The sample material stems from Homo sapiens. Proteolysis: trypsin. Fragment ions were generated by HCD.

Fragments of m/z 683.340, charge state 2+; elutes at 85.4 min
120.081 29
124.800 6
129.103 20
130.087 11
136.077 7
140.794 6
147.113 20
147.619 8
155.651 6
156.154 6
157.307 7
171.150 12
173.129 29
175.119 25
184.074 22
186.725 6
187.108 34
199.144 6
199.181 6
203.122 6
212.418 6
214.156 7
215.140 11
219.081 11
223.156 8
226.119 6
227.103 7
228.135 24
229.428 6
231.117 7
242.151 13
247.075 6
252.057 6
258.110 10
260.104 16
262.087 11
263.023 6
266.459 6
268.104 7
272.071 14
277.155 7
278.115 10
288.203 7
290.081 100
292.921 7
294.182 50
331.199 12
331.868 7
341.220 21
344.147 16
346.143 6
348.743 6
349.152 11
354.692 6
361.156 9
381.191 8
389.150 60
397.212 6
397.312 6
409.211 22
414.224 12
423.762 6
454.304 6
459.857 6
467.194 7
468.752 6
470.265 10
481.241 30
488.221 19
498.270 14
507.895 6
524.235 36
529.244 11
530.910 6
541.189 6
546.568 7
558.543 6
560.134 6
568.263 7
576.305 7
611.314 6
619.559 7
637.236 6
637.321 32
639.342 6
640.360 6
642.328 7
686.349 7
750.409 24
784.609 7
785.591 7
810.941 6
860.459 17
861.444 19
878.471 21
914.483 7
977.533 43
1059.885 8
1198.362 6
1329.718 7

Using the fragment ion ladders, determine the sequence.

The neutral mass is 1364.665 Da for the 2+ precursor at m/z 683.340.

y series, read from the C-terminus, beginning at water plus a proton (19.018):
y1 147.113: +128.095 = K
y2 294.182: +147.069 = F
y3 409.211: +115.029 = D
y4 524.235: +115.024 = D
y5 637.321: +113.086 = L/I
y6 750.409: +113.088 = L/I
y7 878.471: +128.062 = Q
y8 977.533: +99.062 = V
Remainder from the last y ion to MH+: 388.14 = a gap, not read here

b ladder, starting at 1.007 for a proton, read from the N-terminus:
b2 290.081: +289.074 = tentatively C(+57.02) + E, order unknown
b3 389.150: +99.069 = V
b4 488.221: +99.071 = V

That gives <gap 289.074>VVQLLDDFK; these steps do not settle the rest. Each L may be isoleucine.

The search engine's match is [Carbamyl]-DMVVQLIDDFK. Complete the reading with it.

- [Carbamyl]-DM: calculated 289.073, observed 289.074
The whole peptide comes to 1364.665 Da, against 1364.665 measured.

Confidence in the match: very strong, 99%
Peak labels: b2 at 290.081, b3 at 389.150, y2 at 294.182, y8 at 977.533, y4 at 524.235, y5 at 637.321, imm F at 120.081, int VQ at 228.135, y6 at 750.409, y3 at 409.211, y7 at 878.471, int VQL at 341.220, y1 at 147.113, y1-H2O at 129.103, y7-NH3 at 861.444, b4 at 488.221, y7-H2O at 860.459, int IDD at 344.147, b2-H2O at 272.071, int QL at 242.151, int VV-CO at 171.150, a2 at 262.087, y1-NH3 at 130.087, int QLID at 470.265, a3 at 361.156, y2-NH3 at 277.155, int MV at 231.117, int QL-CO at 214.156, int VQLI at 454.304, int VV at 199.144, int MV-CO at 203.122